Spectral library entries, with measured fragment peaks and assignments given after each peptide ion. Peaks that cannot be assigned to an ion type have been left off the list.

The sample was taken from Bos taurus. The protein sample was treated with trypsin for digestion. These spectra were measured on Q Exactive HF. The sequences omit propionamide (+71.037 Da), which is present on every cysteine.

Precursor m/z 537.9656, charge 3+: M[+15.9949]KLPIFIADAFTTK
120.08 1.000 <F immonium>,
129.10 0.065 <y1-H2O>,
147.11 0.091 <y1>,
157.13 0.058 <int(IA-CO)>,
159.08 0.033 <int(AD-CO)>,
183.15 0.115 <int(LP-CO)>,
185.13 0.057 <int(IA)>,
187.07 0.053 <int(AD)>,
211.14 0.050 <int(LP)>,
233.16 0.252 <int(IF-CO)>,
248.16 0.138 <y2>,
258.11 0.046 <int(ADA)>,
261.16 0.098 <int(IF)>,
276.14 0.067 <b2>,
349.21 0.247 <y3>,
358.21 0.051 <int(PIF)>,
371.21 0.050 <b3-H2O>,
373.72 0.068 <b6++>,
389.22 0.235 <b3>,
486.27 0.140 <b4>,
496.28 0.125 <y4>,
567.31 0.298 <y5>,
581.35 0.037 <b5-H2O>,
599.36 0.381 <b5>,
728.42 0.044 <b6-H2O>,
735.37 0.055 <y7-H2O>,
746.43 0.651 <b6>,
753.38 0.822 <y7>,
866.46 0.224 <y8>,
1013.53 0.079 <y9>
Confidence: secure